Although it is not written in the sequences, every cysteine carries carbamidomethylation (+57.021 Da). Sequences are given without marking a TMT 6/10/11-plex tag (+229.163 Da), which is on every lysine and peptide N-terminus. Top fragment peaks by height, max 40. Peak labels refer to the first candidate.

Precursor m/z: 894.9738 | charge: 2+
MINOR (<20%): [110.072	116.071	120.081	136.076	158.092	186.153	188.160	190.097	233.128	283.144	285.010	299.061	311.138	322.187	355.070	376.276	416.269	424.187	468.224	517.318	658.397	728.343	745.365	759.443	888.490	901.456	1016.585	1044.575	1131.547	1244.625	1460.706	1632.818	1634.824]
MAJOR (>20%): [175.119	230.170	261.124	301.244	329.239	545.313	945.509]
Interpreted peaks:
* 175.119 = y(1)
* 322.187 = y(2)
* 745.365 = y(5)
* 901.456 = y(7)
* 1131.547 = y(9)
* 1244.625 = y(10)
* 1460.706 = y(12)
* 329.239 = b(1)
* 416.269 = b(2)
* 545.313 = b(3)
* 658.397 = b(4)
* 759.443 = b(5)
* 888.490 = b(6)
* 945.509 = b(7)
* 1044.575 = b(8)
* 158.092 = y(1)-NH3
* 468.224 = y(3)-NH3
* 728.343 = y(5)-NH3
* 301.244 = a(1)
* 517.318 = a(3)
* 1016.585 = a(8)
* 233.128 = internal PY-CO
* 261.124 = internal PY
* 283.144 = internal YF-CO
* 311.138 = internal YF
* 424.187 = internal PYY
* 120.081 = F immonium
* 136.076 = Y immonium
* 230.170 = whole tag
Rank 1: VSELTEGVPYYFR
Match probability: 0.99
Other contenders: none
Molecular formula: C81[13C]4H126N17[15N]O24 | Explained intensity: 87% | Backbone bonds with an ion: 10 of 12 | Protein match: Titin (Ttn, A2ASS6) | Organism: Mus musculus

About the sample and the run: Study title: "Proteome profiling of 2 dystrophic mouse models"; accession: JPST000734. Taxon: Mus musculus. Recorded for this sample: strain: C57BL/6 background; material: tibialis anterior muscle; health: mixed: healthy and Duchenne muscular dystrophy models; multiplexed genotypes: wild type, mdx, mdx52 (3 mice each); fraction: IEF fraction 66. The proteins were cleaved with trypsin. Fragmentation by HCD; spectra measured on Q Exactive.